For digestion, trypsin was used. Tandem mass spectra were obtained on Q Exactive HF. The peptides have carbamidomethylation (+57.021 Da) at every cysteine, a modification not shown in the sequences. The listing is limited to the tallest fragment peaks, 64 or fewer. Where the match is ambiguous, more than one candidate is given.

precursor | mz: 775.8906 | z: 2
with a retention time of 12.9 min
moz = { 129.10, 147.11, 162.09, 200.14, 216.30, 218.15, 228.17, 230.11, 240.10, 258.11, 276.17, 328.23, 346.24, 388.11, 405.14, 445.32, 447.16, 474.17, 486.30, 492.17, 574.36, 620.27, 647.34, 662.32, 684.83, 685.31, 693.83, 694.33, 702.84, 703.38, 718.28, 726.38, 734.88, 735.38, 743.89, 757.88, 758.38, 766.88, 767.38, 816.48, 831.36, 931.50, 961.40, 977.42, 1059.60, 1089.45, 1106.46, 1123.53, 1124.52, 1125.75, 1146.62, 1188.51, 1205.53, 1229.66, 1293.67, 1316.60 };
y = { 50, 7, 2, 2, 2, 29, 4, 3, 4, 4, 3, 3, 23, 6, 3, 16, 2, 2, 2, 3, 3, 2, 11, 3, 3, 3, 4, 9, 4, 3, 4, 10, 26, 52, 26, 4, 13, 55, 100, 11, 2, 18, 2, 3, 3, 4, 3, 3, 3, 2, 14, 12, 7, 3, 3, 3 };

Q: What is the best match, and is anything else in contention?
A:
1) QEM(+15.99)SKDLEEVKAK	99%

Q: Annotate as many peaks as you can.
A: 129.10 -> y1-H2O | 147.11 -> y1 | 200.14 -> y2-H2O | 218.15 -> y2 | 228.17 -> VK internal | 230.11 -> a2 | 240.10 -> b2-H2O | 258.11 -> b2 | 328.23 -> y3-H2O | 346.24 -> y3 | 388.11 -> b3-NH3 | 405.14 -> b3 | 445.32 -> y4 | 474.17 -> b4-H2O | 492.17 -> b4 | 574.36 -> y5 | 620.27 -> b5 | 647.34 -> y11^2 | 693.83 -> b12-H2O^2 | 694.33 -> b12-NH3^2 | 702.84 -> b12^2 | 718.28 -> b6-NH3 | 743.89 -> parent-CH4SO^2 | 766.88 -> parent-H2O^2 | 767.38 -> parent-NH3^2 | 816.48 -> y7 | 831.36 -> b7-NH3 | 931.50 -> y8 | 977.42 -> b8 | 1059.60 -> y9 | 1089.45 -> b9-NH3 | 1106.46 -> b9 | 1146.62 -> y10 | 1188.51 -> b10-NH3 | 1205.53 -> b10 | 1293.67 -> y11 | 1316.60 -> b11-NH3

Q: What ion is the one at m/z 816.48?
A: The ion at m/z 816.48 is y7, corresponding to the last 7 residues (LEEVKAK), charge 1+.

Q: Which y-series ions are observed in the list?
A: y1, y2, y3, y4, y5, y7, y8, y9, y10 and y11.

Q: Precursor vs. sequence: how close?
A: The expected m/z is 775.8902, making the error +0.6 ppm.